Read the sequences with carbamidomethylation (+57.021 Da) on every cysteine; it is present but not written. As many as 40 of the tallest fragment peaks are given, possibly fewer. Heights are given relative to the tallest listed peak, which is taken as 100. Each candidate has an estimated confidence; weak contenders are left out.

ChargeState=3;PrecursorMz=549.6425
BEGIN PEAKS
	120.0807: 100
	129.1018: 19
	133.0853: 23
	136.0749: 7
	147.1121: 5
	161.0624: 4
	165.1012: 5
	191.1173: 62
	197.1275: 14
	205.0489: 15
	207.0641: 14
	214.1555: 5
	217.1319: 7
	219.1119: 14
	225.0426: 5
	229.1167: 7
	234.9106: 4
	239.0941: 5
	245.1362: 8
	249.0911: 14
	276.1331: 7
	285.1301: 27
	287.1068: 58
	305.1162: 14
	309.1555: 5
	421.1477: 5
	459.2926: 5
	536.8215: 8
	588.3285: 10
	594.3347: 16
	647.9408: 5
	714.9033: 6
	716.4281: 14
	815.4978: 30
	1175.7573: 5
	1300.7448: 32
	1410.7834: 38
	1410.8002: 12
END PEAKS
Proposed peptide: AFQLDASVVKELQAK
Probability: 99%
Competing matches: nothing close
Theoretical neutral mass: 1645.9039 Da | Explained intensity: 55% | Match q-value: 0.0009 | Order taken from the database: A1-F2, A6-V8, L12-A14
Peak labels:
120.0807	F immonium
129.1018	y1-H2O
147.1121	y1
191.1173	a2
219.1119	b2
229.1167	int LD
276.1331	int FQ
459.2926	y4
536.8215	y10 2+
588.3285	y5
594.3347	y11 2+
714.9033	y13 2+
716.4281	y6
815.4978	y7
1300.7448	y12
1410.8002	y13-H2O

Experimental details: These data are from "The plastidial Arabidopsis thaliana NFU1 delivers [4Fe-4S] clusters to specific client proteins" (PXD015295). Sample source (organism): Arabidopsis thaliana. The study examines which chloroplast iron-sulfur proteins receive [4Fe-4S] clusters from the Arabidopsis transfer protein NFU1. Sample conditions: material: seedlings; time: 14 days; extract: anti-GFP co-immunoprecipitate. Cleaved with trypsin. Tandem mass spectra were obtained on Q Exactive. Where isotope peaks gave a fragment's charge, it was converted to its singly charged m/z.